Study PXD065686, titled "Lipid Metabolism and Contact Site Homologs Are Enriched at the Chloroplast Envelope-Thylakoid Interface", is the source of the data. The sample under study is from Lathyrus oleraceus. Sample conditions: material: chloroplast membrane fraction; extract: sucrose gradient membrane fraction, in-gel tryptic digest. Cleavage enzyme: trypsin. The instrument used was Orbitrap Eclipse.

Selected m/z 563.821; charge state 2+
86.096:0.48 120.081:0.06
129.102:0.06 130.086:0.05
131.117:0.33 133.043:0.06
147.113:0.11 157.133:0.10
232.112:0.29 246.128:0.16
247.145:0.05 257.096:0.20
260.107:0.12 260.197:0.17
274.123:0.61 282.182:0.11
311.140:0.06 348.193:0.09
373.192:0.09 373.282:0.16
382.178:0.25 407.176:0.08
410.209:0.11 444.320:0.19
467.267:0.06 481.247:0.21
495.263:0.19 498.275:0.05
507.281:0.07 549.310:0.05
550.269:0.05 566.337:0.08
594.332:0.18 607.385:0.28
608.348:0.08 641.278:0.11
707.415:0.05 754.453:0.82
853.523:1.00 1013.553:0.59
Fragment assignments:
* 86.10 = imm L/I
* 120.08 = imm F
* 129.10 = y1-H2O+
* 130.09 = y1-NH3+
* 133.04 = imm C(cam)
* 147.11 = y1+
* 232.11 = internal C[Carbamidomethyl]V-CO
* 246.13 = a2+
* 247.15 = internal VF
* 260.11 = internal C[Carbamidomethyl]V
* 260.20 = y2+
* 274.12 = b2+
* 311.14 = internal FY
* 348.19 = internal YAL
* 373.19 = b3+
* 373.28 = y3+
* 382.18 = internal FYA
* 407.18 = internal C[Carbamidomethyl]VF
* 410.21 = internal VFY
* 444.32 = y4+
* 481.25 = internal VFYA
* 495.26 = internal FYAL
* 507.28 = y8++
* 607.39 = y5+
* 754.45 = y6+
* 853.52 = y7+
* 1013.55 = y8+
Best candidate: IC[Carbamidomethyl]VFYALLK
Certainty: confident, 99%
Also possible: none found
Modified residues: carbamidomethylation on C2
Formula: C55H87N11O12S
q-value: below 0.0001
From protein: Uncharacterized protein (KIW84_053031, A0A9D5AG35)
Position in protein: 74-82
Protein's organism: Pisum sativum